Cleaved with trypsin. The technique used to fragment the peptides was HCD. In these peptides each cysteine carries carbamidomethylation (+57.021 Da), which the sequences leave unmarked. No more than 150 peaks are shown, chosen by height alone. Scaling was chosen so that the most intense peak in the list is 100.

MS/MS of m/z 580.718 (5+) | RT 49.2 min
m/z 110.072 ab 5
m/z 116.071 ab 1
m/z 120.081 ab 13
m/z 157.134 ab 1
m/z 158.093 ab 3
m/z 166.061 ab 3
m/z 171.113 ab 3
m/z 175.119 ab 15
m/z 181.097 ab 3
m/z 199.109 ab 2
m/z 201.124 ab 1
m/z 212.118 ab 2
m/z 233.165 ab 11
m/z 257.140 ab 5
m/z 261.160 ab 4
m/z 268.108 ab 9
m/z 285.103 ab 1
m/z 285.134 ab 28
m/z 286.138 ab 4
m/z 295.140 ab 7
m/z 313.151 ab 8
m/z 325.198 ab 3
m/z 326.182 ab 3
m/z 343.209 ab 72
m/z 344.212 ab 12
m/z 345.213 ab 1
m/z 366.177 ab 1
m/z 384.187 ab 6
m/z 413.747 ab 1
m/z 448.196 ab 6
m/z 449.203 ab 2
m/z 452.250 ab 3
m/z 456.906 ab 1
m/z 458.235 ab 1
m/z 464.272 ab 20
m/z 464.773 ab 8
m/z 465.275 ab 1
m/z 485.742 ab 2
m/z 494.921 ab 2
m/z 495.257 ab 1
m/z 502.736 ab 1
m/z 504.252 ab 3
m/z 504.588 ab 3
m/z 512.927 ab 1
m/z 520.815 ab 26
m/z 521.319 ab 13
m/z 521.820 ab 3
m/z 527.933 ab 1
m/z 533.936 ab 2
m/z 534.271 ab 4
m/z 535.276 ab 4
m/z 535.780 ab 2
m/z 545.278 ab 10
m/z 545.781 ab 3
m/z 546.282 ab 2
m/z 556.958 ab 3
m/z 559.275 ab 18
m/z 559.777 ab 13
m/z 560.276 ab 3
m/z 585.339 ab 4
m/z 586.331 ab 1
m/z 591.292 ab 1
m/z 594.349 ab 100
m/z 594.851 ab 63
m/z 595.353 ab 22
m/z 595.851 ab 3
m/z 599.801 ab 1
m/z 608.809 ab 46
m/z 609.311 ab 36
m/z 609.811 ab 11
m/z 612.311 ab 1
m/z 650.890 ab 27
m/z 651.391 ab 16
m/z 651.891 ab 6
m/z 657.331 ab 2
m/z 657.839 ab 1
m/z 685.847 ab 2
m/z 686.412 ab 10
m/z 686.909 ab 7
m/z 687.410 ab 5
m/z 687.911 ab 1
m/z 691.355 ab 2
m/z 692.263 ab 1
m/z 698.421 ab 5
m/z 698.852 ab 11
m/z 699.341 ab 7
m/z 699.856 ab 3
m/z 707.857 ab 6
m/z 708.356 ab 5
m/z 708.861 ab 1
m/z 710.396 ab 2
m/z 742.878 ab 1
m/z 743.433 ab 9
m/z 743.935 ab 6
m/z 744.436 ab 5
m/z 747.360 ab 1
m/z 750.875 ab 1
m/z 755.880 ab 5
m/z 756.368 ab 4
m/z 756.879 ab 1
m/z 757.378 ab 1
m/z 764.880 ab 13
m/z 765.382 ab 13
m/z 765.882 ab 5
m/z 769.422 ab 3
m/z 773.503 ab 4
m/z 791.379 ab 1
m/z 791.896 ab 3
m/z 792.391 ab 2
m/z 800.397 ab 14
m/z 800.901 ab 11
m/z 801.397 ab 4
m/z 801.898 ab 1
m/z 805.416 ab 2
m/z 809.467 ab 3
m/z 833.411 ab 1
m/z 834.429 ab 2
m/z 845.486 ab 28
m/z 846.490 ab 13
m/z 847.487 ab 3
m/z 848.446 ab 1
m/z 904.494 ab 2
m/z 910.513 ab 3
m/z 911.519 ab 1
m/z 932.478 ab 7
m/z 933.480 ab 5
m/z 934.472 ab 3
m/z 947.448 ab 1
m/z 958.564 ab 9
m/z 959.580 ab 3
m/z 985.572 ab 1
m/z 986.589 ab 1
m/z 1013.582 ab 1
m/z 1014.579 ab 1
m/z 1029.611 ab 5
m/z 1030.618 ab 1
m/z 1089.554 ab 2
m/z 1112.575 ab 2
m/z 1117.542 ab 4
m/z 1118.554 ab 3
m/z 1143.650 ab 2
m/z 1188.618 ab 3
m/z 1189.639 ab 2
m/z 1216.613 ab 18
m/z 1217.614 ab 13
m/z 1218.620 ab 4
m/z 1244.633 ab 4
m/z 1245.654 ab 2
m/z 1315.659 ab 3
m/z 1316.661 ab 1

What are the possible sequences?
FHYDEVRGLVPTNAIFITVLRDPAR, 0.99

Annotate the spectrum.
594.35 [y10²⁺] | 343.21 [y3] | 594.85 [y10²⁺ 13C] | 608.81 [b10²⁺] | 609.31 [b10²⁺ 13C] | 285.13 [b2] | 650.89 [y11²⁺] | 520.82 [y9²⁺] | 595.35 [y10²⁺ 13C2] | 464.27 [y8²⁺] | 559.28 [b9²⁺] | 1216.61 [b10] | 651.39 [y11²⁺ 13C] | 175.12 [y1] | 800.40 [b14²⁺] | 764.88 [b13²⁺] | 521.32 [y9²⁺ 13C] | 1217.61 [b10 13C] | 120.08 [imm F] | 765.38 [b13²⁺ 13C] | 559.78 [b9²⁺ 13C] | 344.21 [y3 13C] | 698.85 [b12-H2O²⁺] | 233.17 [internal-IF-CO] | 800.90 [b14²⁺ 13C] | 609.81 [b10²⁺ 13C2] | 686.41 [y12²⁺] | 743.43 [y13²⁺] | 313.15 [internal-PTN] | 464.77 [y8²⁺ 13C] | 686.91 [y12²⁺ 13C] | 699.34 [b12-NH3²⁺] | 295.14 [internal-PTN-H2O] | 707.86 [b12²⁺] | 743.94 [y13²⁺ 13C] | 448.20 [b3] | 384.19 [internal-PTNA] | 651.89 [y11²⁺ 13C2] | 257.14 [a2] | 708.36 [b12²⁺ 13C] | 110.07 [imm H] | 687.41 [y12²⁺ 13C2] | 744.44 [y13²⁺ 13C2] | 755.88 [b13-H2O²⁺] | 765.88 [b13²⁺ 13C2] | 261.16 [internal-IF] | 585.34 [y10-H2O²⁺] | 801.40 [b14²⁺ 13C2] | 286.14 [b2 13C] | 756.37 [b13-NH3²⁺] | 1218.62 [b10 13C2] | 1117.54 [b9] | 534.27 [b14³⁺ 13C] | 910.51 [y8-NH3] | 158.09 [y1-NH3] | 595.85 [y10²⁺ 13C3] | 326.18 [y3-NH3] | 1118.55 [b9 13C] | 1188.62 [a10] | 560.28 [b9²⁺ 13C2] | 521.82 [y9²⁺ 13C2] | 809.47 [y7-NH3] | 325.20 [y3-H2O] | 181.10 [internal-PT-H2O] | 171.11 [internal-GL] | 710.40 [y6-NH3] | 199.11 [internal-PT] | 533.94 [b14³⁺] | 1089.55 [a9] | 449.20 [b3 13C] | 657.33 [b11²⁺] | 708.86 [b12²⁺ 13C2] | 911.52 [y8-NH3 13C] | 657.84 [b11²⁺ 13C] | 465.28 [y8²⁺ 13C2] | 413.75 [y7²⁺] | 201.12 [internal-TV] | 458.24 [y4] | 345.21 [y3 13C2] | 687.91 [y12²⁺ 13C3] | 599.80 [b10-H2O²⁺] | 502.74 [b8²⁺] | 692.26 [b5] | 801.90 [b14²⁺ 13C3]

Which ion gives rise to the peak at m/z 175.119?
The signal at m/z 175.119 is annotated y1: the last residue (R), charge 1+.

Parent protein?
Galactosylceramide sulfotransferase (GAL3ST1, Q99999), residues 144 to 168.